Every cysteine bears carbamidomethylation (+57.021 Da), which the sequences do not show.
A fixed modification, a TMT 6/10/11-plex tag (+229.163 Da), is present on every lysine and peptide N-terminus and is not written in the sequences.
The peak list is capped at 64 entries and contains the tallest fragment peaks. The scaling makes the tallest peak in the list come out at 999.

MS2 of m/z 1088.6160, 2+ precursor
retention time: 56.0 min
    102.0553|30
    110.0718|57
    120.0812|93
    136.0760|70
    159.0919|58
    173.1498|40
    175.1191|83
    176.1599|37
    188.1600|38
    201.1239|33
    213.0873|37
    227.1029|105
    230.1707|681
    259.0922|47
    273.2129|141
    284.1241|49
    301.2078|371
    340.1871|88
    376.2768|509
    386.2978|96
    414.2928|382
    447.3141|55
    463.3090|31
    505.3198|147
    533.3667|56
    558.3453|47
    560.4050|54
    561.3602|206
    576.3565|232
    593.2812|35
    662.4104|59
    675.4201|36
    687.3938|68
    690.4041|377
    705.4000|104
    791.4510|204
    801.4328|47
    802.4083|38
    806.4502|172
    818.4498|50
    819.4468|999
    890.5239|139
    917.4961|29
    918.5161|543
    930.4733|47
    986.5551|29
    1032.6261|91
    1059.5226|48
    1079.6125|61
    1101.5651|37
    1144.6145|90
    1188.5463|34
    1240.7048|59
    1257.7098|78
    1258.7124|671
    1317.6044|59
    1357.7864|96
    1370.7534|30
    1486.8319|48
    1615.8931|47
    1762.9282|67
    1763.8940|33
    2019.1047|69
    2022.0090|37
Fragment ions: 819.4468 (b5); 230.1707 (intact tag); 1258.7124 (y9); 918.5161 (b6); 376.2768 (y1); 414.2928 (b2); 690.4041 (b4); 301.2078 (b1); 576.3565 (y3); 561.3602 (b3); 791.4510 (a5); 806.4502 (y5); 505.3198 (y2); 273.2129 (a1); 890.5239 (a6); 227.1029 (int(PE)); 705.4000 (y4); 386.2978 (a2); 1357.7864 (y10); 120.0812 (imm F); 1032.6261 (y7); 1144.6145 (b8); 340.1871 (int(PEL)); 1257.7098 (b9); 687.3938 (y4-H2O); 1762.9282 (y13); 1079.6125 (prec-H2O^2+); 662.4104 (a4); 1240.7048 (y9-H2O); 533.3667 (a3); 1486.8319 (y11); 801.4328 (b5-H2O); 259.0922 (int(EE)); 558.3453 (y3-H2O); 102.0553 (imm E)
Proposed peptide: ALFEEVPELLTEAEK
Assignment confidence: 0.99
PTMs: only the fixed ones | Calculated monoisotopic mass: 2175.2080 Da | Error: +4.3 ppm | Explained intensity: 85% | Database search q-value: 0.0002 | Protein's organism: Homo sapiens | Measured neutral mass: 2175.217 Da | Order not fixed by the main ion series: P7-E8

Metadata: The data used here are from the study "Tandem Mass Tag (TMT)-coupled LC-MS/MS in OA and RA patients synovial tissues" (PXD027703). Source species: Homo sapiens. The sample: run type: fraction series; material: synovial tissue; mixed groups: rheumatoid arthritis pools and osteoarthritis pools; extract: high pH reversed-phase peptide fraction. The peptides result from digestion with trypsin. Acquisition details: instrument Q Exactive, fragmentation HCD.